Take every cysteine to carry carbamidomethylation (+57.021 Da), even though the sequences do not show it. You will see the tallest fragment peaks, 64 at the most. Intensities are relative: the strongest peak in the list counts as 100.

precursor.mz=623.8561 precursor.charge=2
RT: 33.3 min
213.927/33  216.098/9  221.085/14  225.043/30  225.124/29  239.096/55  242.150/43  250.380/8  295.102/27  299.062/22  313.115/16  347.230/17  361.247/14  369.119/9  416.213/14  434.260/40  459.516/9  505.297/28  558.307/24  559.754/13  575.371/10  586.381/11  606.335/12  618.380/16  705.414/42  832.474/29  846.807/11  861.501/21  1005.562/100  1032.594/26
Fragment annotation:
225.124,b2-17
242.150,b2
347.230,y2
434.260,y3
505.297,y4
558.307,y11-18^2+
618.380,y5
705.414,y6
861.501,y8
1005.562,y10
Call: LQGSGVSLASK[Lactyl]K, probability 75%
Neutral mass: 1245.698 Da

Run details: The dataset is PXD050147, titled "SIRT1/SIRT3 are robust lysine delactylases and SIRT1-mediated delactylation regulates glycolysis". This one is from Homo sapiens. The sample: strain: HepG2; material: cells; health: hepatoblastoma; genotype: SIRT1 knockout; extract: lysine lactylation peptide enrichment (pan anti-Kla). Protease used: trypsin. Instrument and fragmentation method: Q Exactive HF, HCD.